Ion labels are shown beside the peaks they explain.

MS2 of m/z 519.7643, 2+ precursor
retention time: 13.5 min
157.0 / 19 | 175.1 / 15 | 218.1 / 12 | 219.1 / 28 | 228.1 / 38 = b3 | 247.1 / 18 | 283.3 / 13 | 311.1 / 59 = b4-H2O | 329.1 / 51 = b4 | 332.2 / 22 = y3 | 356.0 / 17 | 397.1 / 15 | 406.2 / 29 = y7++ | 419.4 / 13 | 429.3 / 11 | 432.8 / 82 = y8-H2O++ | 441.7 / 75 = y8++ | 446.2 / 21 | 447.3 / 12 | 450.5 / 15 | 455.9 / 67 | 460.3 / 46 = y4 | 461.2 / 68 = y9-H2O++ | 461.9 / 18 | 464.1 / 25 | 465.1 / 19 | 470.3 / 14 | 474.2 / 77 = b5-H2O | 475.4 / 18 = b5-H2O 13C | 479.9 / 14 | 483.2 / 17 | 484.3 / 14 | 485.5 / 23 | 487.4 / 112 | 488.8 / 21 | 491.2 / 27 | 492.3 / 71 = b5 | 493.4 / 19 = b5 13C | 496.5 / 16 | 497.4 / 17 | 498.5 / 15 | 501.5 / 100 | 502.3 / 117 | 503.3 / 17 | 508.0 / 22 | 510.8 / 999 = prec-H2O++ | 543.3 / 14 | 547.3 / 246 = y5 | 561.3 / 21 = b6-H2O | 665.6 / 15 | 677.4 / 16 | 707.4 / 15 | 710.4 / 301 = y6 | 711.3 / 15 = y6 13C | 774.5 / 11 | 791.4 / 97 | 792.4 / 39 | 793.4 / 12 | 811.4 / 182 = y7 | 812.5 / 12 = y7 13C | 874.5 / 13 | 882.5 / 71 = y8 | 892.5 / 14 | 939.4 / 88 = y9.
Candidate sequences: {"VGATYSQNAK": "very high, 99%"}
PTMs: none; Share of listed intensity explained: 70%

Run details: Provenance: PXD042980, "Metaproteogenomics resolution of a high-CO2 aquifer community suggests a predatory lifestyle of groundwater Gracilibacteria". Protease used: trypsin. Mass spectrometer LTQ Orbitrap Elite, fragmentation CID. Fragment tolerance: 0.5 m/z.